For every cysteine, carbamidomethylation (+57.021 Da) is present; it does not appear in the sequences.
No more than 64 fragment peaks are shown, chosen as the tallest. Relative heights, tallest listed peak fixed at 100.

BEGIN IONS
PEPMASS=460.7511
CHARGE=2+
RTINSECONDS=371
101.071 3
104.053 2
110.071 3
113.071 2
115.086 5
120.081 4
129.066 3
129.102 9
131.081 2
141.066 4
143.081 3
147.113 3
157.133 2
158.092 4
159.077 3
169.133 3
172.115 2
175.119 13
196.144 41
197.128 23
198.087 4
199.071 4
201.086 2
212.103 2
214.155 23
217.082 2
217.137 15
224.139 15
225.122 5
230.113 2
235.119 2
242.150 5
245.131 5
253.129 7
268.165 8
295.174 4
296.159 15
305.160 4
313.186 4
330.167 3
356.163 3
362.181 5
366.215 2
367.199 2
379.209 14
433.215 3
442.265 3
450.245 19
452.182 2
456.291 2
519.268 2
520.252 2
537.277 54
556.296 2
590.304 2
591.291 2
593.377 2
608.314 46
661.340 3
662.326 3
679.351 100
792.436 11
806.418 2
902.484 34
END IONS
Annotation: 101.071 is a1+ | 115.086 is int. AA-CO | 120.081 is imm(F) | 129.066 is int. AG | 131.081 is int. AS-CO | 141.066 is int. AS-H2O | 143.081 is int. AA | 158.092 is y1-NH3+ | 159.077 is int. AS | 175.119 is y1+ | 212.103 is int. AAS-H2O | 214.155 is a2+ | 224.139 is b2-H2O+ | 225.122 is b2-NH3+ | 230.113 is int. AAS | 242.150 is b2+ | 295.174 is b3-H2O+ | 296.159 is b3-NH3+ | 305.160 is y2-NH3+ | 313.186 is b3+ | 362.181 is y3-NH3+ | 366.215 is b4-H2O+ | 367.199 is b4-NH3+ | 379.209 is y3+ | 433.215 is y4-NH3+ | 450.245 is y4+ | 519.268 is y5-H2O+ | 520.252 is y5-NH3+ | 537.277 is y5+ | 590.304 is y6-H2O+ | 591.291 is y6-NH3+ | 608.314 is y6+ | 661.340 is y7-H2O+ | 662.326 is y7-NH3+ | 679.351 is y7+ | 792.436 is y8+
Proposed sequence: QLAASAGFR - high, 99%
Modifications: none; Elemental formula: C40H65N13O12; Calculated monoisotopic mass: 919.4876 Da; Error: +0.1 ppm; Matched intensity: 67%; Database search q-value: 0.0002; Measured neutral mass: 919.488 Da; Residues the ladder does not order: G7-F8

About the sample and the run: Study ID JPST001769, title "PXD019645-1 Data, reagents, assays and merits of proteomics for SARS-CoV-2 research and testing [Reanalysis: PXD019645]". The digesting enzyme was trypsin. These spectra were measured on Orbitrap Fusion Lumos.